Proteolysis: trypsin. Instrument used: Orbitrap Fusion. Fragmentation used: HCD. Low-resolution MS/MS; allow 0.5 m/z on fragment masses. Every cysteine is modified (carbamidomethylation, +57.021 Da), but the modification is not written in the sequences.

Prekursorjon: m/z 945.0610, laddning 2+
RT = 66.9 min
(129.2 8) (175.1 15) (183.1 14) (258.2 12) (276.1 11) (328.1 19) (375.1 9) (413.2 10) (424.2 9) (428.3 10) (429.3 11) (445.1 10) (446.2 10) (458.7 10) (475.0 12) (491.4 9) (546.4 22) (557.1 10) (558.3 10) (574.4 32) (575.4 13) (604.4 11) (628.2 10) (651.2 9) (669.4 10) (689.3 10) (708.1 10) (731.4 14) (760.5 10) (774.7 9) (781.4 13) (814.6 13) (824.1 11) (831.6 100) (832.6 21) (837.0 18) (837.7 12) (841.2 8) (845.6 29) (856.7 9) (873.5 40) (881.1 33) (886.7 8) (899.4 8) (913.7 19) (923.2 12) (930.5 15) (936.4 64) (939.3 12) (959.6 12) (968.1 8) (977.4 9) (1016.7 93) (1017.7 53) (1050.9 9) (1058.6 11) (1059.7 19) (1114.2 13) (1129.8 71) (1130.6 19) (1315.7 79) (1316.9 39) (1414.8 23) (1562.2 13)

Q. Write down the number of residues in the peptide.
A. Peptide length = 16 residues.

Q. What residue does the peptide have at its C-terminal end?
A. R, that is, arginine.

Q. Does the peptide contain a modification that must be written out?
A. Nope.

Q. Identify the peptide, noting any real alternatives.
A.
* KAQFVWLGKPAIYLVR	almost certain, 99%

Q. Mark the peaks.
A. {"y7": 831.6, "y9": 1016.7, "y11": 1315.7, "y10": 1129.8, "parent-18(2+)": 936.4, "y9 isotope": 1017.7, "b7": 873.5, "y11 isotope": 1316.9, "y15(2+)": 881.1, "b5": 574.4, "a7 or y14(2+)": 845.6, "y12": 1414.8, "a5": 546.4, "y7 isotope": 832.6, "b3": 328.1, "y10 isotope": 1130.6, "y1": 175.1, "b8": 930.5, "b2-17": 183.1, "y13(2+)": 781.4, "b5 isotope": 575.4, "y7-17": 814.6, "y8": 959.6, "b9": 1058.6, "y12(2+)": 708.1, "b6": 760.5}

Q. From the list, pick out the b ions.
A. b3, b5, b6, b7, b8 and b9.

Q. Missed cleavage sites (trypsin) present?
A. 1, after K1.

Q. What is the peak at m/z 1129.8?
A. The annotation at m/z 1129.8 is y10, which stands for the last 10 residues (LGKPAIYLVR), charge 1+.